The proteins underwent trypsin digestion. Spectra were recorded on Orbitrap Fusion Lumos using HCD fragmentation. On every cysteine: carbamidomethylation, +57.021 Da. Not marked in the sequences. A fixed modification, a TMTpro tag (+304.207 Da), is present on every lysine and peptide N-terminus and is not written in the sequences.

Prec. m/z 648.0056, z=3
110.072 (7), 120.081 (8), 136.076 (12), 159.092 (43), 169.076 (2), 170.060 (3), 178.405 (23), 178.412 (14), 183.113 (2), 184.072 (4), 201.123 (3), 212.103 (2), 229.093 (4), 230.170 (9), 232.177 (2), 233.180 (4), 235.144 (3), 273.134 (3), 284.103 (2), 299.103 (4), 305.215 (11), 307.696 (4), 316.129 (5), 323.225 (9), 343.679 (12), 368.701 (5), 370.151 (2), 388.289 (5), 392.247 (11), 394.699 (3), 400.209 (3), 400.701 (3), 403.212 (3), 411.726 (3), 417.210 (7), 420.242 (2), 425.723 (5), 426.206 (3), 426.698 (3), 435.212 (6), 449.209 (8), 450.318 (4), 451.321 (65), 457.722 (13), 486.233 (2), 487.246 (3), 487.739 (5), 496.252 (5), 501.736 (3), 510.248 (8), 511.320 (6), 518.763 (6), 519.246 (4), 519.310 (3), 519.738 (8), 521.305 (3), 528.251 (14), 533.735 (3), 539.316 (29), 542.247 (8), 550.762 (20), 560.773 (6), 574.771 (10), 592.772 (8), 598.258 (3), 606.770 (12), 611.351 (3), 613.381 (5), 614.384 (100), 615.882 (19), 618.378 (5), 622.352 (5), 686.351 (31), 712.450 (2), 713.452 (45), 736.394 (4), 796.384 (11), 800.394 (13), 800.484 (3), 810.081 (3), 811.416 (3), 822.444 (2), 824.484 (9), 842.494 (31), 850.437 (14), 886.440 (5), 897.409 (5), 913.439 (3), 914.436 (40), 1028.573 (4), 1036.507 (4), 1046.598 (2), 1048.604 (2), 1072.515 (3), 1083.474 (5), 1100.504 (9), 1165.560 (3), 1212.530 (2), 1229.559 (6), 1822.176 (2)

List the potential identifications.
SFM[+15.9949]NNWEVYK (secure)

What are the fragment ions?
{"imm. F": 120.081, "imm. Y": 136.076, "imm. W": 159.092, "int NN": 229.093, "whole tag": 305.215, "y2^2": 307.696, "int WE": 316.129, "b1": 392.247, "y1": 451.321, "a2": 511.320, "b2-H2O": 521.305, "b2": 539.316, "y2": 614.384, "b3-CH4SO": 622.352, "b3": 686.351, "y3": 713.452, "b4-CH4SO": 736.394, "b4": 800.394, "y4-H2O": 824.484, "y4": 842.494, "b5-CH4SO": 850.437, "a5": 886.440, "b5-NH3": 897.409, "b5": 914.436, "y5": 1028.573, "b7-CH4SO": 1165.560, "b7-NH3": 1212.530, "b7": 1229.559}

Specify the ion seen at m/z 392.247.
Ion: b1. m/z: 392.247. Corresponds to the first residue (S), charge 1+.

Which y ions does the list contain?
y1, y2, y3, y4 and y5.

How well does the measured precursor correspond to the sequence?
Calculation gives m/z 648.0057, hence an error of -0.1 ppm.

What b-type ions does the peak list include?
b1, b2, b3, b4, b5 and b7.